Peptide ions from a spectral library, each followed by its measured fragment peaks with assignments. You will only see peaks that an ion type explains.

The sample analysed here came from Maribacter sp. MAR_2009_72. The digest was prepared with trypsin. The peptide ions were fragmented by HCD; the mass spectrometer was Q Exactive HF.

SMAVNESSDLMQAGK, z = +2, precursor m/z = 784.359
mz[129.102]=63 = y1-H2O
mz[143.118]=18 = internal AV-CO
mz[147.112]=11 = y1
mz[171.113]=14 = internal AV
mz[191.085]=34 = a2
mz[204.134]=14 = y2
mz[219.080]=72 = b2
mz[244.093]=12 = internal NE
mz[275.171]=16 = y3
mz[290.117]=100 = b3
mz[361.191]=12 = a4
mz[386.203]=11 = y4-NH3
mz[389.183]=11 = b4
mz[403.232]=16 = y4
mz[534.275]=10 = y5
mz[647.352]=14 = y6
mz[762.383]=14 = y7
mz[849.418]=20 = y8
mz[936.447]=49 = y9
mz[1065.479]=22 = y10
mz[1179.534]=63 = y11
mz[1278.590]=13 = y12
Estimated confidence: firm

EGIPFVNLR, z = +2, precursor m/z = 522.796
mz[84.045]=2 = imm. E-H2O
mz[86.097]=90 = imm. L/I
mz[87.056]=2 = imm. N
mz[102.055]=2 = a1
mz[120.081]=54 = imm. F
mz[143.118]=5 = internal GI-CO
mz[159.078]=2 = a2
mz[169.061]=10 = b2-H2O
mz[171.113]=2 = internal GI
mz[175.119]=6 = y1
mz[187.071]=33 = b2
mz[217.133]=21 = internal PF-CO
mz[245.128]=14 = internal PF
mz[272.160]=3 = a3
mz[282.145]=1 = b3-H2O
mz[288.204]=2 = y2
mz[300.157]=3 = b3
mz[344.198]=2 = internal PFV
mz[373.221]=65 = y6^2
mz[385.220]=2 = y3-NH3
mz[402.245]=11 = y3
mz[458.242]=2 = internal PFVN
mz[501.314]=30 = y4
mz[648.383]=32 = y5
mz[728.411]=3 = y6-NH3
mz[745.435]=100 = y6
Estimated confidence: firm

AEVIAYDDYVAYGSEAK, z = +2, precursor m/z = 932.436
mz[129.102]=7 = y1-H2O
mz[130.086]=4 = y1-NH3
mz[136.076]=9 = imm. Y
mz[147.113]=5 = y1
mz[157.133]=4 = internal IA-CO
mz[173.092]=15 = a2
mz[185.129]=4 = internal IA
mz[185.164]=16 = internal VI-CO
mz[201.087]=100 = b2
mz[201.121]=5 = y2-NH3
mz[213.160]=10 = internal VI
mz[218.150]=12 = y2
mz[229.117]=3 = internal EV
mz[235.108]=4 = internal AY
mz[272.160]=10 = a3
mz[279.097]=4 = internal YD
mz[284.197]=8 = internal VIA
mz[300.155]=99 = b3
mz[329.183]=4 = y3-H2O
mz[394.123]=6 = internal YDD
mz[395.229]=8 = b4-H2O
mz[413.239]=18 = b4
mz[434.223]=7 = y4
mz[437.165]=4 = internal YGSE
mz[484.274]=11 = b5
mz[491.247]=35 = y5
mz[654.307]=41 = y6
mz[725.346]=46 = y7
mz[824.408]=17 = y8
mz[987.476]=20 = y9
mz[1102.501]=21 = y10
mz[1217.525]=37 = y11
mz[1362.582]=4 = y12-H2O
mz[1380.593]=48 = y12
mz[1433.615]=4 = y13-H2O
mz[1451.633]=52 = y13
mz[1564.708]=12 = y14
Estimated confidence: firm